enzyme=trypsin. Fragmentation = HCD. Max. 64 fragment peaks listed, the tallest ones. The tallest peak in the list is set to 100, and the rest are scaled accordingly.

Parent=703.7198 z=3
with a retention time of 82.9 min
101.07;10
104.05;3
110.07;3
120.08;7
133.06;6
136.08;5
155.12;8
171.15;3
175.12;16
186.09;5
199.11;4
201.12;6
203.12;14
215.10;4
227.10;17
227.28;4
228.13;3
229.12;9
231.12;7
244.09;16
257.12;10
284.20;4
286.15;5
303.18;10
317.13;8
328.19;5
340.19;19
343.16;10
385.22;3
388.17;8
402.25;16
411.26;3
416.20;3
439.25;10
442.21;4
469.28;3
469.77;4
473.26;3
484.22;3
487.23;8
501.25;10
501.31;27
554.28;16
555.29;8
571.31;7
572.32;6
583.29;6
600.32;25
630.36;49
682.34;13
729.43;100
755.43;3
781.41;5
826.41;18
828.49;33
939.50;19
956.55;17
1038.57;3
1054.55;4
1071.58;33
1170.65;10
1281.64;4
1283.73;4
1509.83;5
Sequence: VMGQALPELVDQVVEVVQR
Assignment confidence: 0.99
Could also be: nothing close
Modified residues: none
Molecular formula: C92H157N25O29S
Matched intensity: 87%
Cleavages seen: 15 of 18
Precursor neutral mass: 2108.138 Da
Residues the ladder does not order: V1-M2, G3-Q4, P7-E8
Peak assignments: y1 +R 175.12; y2 +Q 303.18; y3 +V 402.25; y4 +V 501.31; y5 +E 630.36; y6 +V 729.43; y7 +V 828.49; y8 +Q 956.55; y9 +D 1071.58; y10 +V 1170.65; y11 +L 1283.73; y13 +PE 1509.83; b2 +VM 231.12; b4 +GQ 416.20; b5 +A 487.23; b6 +L 600.32; b8 +PE 826.41; b9 +L 939.50; b10 +V 1038.57; b12 +DQ 1281.64; y2-NH3 286.15; y3-NH3 385.22; y8-H2O²⁺ 469.77; y9-NH3 1054.55; b6-NH3 583.29; a2 203.12; a6 572.32; internal GQ 186.09; internal PE-CO 199.11; internal VE-CO 201.12; internal VD 215.10; internal PE 227.10; internal QV 228.13; internal VE 229.12; internal DQ 244.09; internal GQA 257.12; internal MGQ 317.13; internal LVD 328.19; internal LPE 340.19; internal VDQ 343.16; internal MGQA 388.17; internal PELV 439.25; internal PELVD 554.28; internal PELVDQ 682.34; Imm-Q 101.07; Imm-M 104.05